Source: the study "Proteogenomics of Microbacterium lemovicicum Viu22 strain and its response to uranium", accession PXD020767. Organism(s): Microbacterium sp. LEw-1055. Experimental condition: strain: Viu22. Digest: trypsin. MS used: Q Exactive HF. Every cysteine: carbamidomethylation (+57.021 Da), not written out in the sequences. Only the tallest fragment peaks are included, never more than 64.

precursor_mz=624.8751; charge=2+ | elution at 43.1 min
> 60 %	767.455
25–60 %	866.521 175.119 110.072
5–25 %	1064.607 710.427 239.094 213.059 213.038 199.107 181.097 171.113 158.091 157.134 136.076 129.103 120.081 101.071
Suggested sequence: LAPTVGAHTLLR - highly likely
Formula: C56H97N17O15 | Theoretical neutral mass: 1247.7350 Da | Precursor mass error: +0.5 ppm | Matched intensity: 76% | Order taken from the database: L1-A2, P3-T4, A7-L11
Fragment annotation:
175.12	y1 +R
710.43	y6
767.46	y7 +G
866.52	y8 +V
1064.61	y10 +PT
158.09	y1-NH3
157.13	a2
171.11	int PT-CO
181.10	int PT-H2O
199.11	int PT
110.07	Imm-H